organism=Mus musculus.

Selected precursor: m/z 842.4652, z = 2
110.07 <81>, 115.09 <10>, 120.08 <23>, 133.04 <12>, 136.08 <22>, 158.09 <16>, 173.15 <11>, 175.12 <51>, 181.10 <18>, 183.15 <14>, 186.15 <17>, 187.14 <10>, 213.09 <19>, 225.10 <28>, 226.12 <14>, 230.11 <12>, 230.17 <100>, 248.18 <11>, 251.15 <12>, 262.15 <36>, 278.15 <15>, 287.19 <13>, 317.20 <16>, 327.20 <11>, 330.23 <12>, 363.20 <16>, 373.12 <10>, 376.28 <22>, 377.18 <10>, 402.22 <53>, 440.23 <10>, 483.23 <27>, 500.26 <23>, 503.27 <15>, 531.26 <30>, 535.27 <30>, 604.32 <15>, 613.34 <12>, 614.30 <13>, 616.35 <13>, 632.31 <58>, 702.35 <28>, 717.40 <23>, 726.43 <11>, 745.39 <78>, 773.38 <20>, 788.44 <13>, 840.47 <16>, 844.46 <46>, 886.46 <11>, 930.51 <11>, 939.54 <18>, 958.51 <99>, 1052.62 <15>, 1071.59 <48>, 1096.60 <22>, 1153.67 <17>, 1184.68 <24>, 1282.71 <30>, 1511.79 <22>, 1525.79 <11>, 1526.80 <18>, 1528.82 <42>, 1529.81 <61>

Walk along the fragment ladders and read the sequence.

With a charge of 2+, the precursor at m/z 842.4652 amounts to 1682.916 Da as a neutral molecule.

y series, C-terminal residue first, counted from water plus a proton (19.018):
y1 175.12: +156.10 = R
y3 363.20: +188.08 = possibly G + M, or S + T (order not shown)
y4 500.26: +137.06 = H
y5 613.34: +113.08 = L/I
y6 726.43: +113.09 = L/I
y7 840.47: +114.04 = N
y8 939.54: +99.07 = V
y9 1052.62: +113.08 = L/I
y10 1153.67: +101.05 = T
y11 1282.71: +129.04 = E
Remaining mass between the last y ion and MH+: 401.21 = possibly D + G, after taking off the terminal +229.16 (order not shown)

With a proton (1.007) as the starting point, the b ladder from the N-terminus reads:
b1 287.19: +286.18 = G with the terminal +229.16
b2 402.22: +115.03 = maybe D
b3 531.26: +129.04 = E
b4 632.31: +101.05 = T
b5 745.39: +113.08 = L/I
b6 844.46: +99.07 = V
b7 958.51: +114.05 = N
b8 1071.59: +113.08 = L/I
b9 1184.68: +113.09 = L/I

From these steps alone: (+229.16)-G[115.03]ETLVNLLH[188.08]R. Any L could be I.

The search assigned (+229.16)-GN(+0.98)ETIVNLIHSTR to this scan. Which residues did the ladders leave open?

115.03: N(+0.98), 115.027 by calculation
188.08: ST, 188.080 by calculation
The peptide's calculated mass is 1682.915 Da.

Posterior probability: 99%
Peak annotations:
110.07	Imm-H
158.09	y1-NH3
175.12	y1
225.10	int HS
230.17	intact tag
251.15	int IH
287.19	b1
327.20	int IVN
363.20	y3
402.22	b2
483.23	y4-NH3
500.26	y4
503.27	a3
531.26	b3
604.32	a4
613.34	y5
614.30	b4-H2O
632.31	b4
717.40	a5
726.43	y6
745.39	b5
840.47	y7
844.46	b6
930.51	a7
939.54	y8
958.51	b7
1052.62	y9
1071.59	b8
1153.67	y10
1184.68	b9
1282.71	y11